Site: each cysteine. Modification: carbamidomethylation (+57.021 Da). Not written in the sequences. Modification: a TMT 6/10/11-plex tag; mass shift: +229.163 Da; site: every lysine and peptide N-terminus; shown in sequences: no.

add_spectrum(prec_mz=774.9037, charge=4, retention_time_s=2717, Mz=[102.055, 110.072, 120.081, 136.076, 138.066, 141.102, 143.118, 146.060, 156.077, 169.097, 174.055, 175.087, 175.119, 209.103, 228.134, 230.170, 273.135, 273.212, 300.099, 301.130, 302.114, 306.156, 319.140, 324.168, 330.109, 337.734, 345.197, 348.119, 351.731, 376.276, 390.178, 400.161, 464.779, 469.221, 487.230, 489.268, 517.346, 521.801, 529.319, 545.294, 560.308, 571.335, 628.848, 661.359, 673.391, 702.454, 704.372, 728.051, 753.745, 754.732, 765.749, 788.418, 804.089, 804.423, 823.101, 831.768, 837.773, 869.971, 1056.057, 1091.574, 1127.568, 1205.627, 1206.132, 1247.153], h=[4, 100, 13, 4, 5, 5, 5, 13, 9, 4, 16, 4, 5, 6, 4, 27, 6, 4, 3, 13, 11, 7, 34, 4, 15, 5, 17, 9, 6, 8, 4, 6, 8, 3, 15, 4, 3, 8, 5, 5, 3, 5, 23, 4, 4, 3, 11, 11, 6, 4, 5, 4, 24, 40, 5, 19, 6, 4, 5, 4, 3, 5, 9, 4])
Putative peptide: DKPENVDITREPEEALDTVPAHY
Reliability: near certain, 99%
Molecular formula: C130[13C]8H216N32[15N]2O46
Calculated mass: 3095.5817 Da
Matched intensity: 67%
Bonds covered: 15 of 22
Protein: 6-phosphofructo-2-kinase/fructose-2,6-bisphosphatase 1 (Pfkfb1, P70266)
Order not shown by the fragments: P3-E4, I8-E13, H22-Y23
Peak assignments: y2 = 319.140 | y3 = 390.178 | y4 = 487.230 | b1 = 345.197 | b2 = 702.454 | b2 2+ = 351.731 | b4 2+ = 464.779 | b5 2+ = 521.801 | b6 2+ = 571.335 | b7 2+ = 628.848 | b13 3+ = 661.359 | b14 2+ = 1056.057 | b14 3+ = 704.372 | b15 2+ = 1091.574 | b15 3+ = 728.051 | b16 3+ = 765.749 | b17 2+ = 1205.627 | b17 3+ = 804.089 | b18 3+ = 837.773 | y2-H2O = 301.130 | y4-H2O = 469.221 | b11-NH3 2+ = 869.971 | b18-H2O 2+ = 1247.153 | int PA-CO = 141.102 | int PA = 169.097 | int AH = 209.103 | int PAH = 306.156 | imm E = 102.055 | imm H = 110.072 | imm Y = 136.076 | intact tag = 230.170 | b17 3+ isotope = 804.423 | b17 2+ isotope = 1206.132

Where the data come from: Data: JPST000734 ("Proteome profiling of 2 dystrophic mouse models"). The sample was prepared from Mus musculus. Sample details: strain: C57BL/6 background; material: tibialis anterior muscle; health: mixed: healthy and Duchenne muscular dystrophy models; multiplexed genotypes: wild type, mdx, mdx52 (3 mice each); fraction: IEF fraction 26. The protein sample was treated with trypsin for digestion. MS instrument: Q Exactive | fragmentation: HCD.